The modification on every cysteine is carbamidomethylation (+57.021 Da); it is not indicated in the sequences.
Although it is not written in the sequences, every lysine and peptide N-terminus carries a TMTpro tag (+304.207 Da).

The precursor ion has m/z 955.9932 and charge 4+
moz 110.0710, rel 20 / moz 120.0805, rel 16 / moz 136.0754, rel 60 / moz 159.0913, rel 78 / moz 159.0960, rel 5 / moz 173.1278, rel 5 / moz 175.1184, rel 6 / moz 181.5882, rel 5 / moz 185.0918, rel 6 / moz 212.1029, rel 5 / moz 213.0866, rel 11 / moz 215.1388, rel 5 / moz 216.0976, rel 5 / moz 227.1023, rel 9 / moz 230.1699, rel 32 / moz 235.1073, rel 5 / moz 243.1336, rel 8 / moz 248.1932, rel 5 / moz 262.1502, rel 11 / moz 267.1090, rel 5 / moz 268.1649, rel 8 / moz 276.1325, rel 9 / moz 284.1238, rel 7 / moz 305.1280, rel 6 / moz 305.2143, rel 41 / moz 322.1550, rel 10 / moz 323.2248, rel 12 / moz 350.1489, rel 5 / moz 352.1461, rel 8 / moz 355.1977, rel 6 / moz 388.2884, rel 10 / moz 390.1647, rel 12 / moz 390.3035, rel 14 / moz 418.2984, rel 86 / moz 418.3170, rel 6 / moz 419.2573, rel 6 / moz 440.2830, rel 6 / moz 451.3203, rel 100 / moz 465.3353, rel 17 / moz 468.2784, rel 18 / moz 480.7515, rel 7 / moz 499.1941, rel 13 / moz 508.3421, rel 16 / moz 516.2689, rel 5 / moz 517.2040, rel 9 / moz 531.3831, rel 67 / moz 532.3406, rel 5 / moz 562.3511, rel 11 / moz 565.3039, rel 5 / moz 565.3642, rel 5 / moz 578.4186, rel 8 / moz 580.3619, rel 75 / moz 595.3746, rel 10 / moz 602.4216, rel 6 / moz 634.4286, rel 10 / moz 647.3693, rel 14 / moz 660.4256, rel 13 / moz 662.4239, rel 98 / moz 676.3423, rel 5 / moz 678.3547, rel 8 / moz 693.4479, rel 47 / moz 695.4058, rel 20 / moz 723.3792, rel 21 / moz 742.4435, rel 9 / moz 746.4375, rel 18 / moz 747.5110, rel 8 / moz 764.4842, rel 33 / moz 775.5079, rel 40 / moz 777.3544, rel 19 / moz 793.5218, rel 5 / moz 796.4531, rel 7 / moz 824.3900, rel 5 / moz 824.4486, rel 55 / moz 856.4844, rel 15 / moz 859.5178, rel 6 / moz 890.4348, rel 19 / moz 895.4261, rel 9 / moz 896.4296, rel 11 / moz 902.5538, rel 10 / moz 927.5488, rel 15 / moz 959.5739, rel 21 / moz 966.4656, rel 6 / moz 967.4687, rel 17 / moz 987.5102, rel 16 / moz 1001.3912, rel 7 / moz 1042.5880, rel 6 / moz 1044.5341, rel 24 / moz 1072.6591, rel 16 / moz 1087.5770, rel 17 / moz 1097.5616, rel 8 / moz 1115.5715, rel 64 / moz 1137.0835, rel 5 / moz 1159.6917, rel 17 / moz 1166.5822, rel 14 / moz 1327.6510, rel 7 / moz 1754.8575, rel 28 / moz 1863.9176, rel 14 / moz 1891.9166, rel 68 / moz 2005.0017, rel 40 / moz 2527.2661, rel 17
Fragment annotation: 110.0710: H immonium; 136.0754: Y immonium; 159.0913: W immonium; 185.0918: int PD-28; 213.0866: int PD; 215.1388: int LE-28; 235.1073: int YA; 243.1336: int LE; 267.1090: int EH; 268.1649: int PLG; 284.1238: int APD; 305.2143: tag ion; 322.1550: int YW-28; 350.1489: int YW; 440.2830: a1; 451.3203: y1; 468.2784: b1; 562.3511: y2-18; 580.3619: y2; 693.4479: y3; 695.4058: b3; 764.4842: y4; 796.4531: a4; 824.4486: b4; 927.5488: y5; 987.5102: b5; 1044.5341: b6; 1087.5770: a7; 1097.5616: b7-18; 1115.5715: b7; 1327.6510: b9; 1754.8575: b14; 1863.9176: a15; 1891.9166: b15; 2005.0017: b16; 2527.2661: b21-18
Possible identities:
- YLNEYGAPDAGGLEHIPLGWSYWYALEK (99%)
Elemental formula: C169[13C]14H260N36[15N]4O49; Calculated mass: 3819.9434 Da; Bonds covered: 15 of 27; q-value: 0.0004; Protein match: N-acetylglucosamine-6-sulfatase (Gns, Q8BFR4); Protein's organism: Mus musculus; Precursor neutral mass: 3819.944 Da; Residues the ladder does not order: L2-N3, P8-D9, A10-E14, P17-W23

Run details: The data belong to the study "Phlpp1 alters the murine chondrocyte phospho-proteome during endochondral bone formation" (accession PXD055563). Sample organism: Mus musculus. The sample: material: chondrocytes; extract: total protein (unenriched); fraction: 11. Digestion protease: trypsin. These spectra were measured on Orbitrap Fusion Lumos.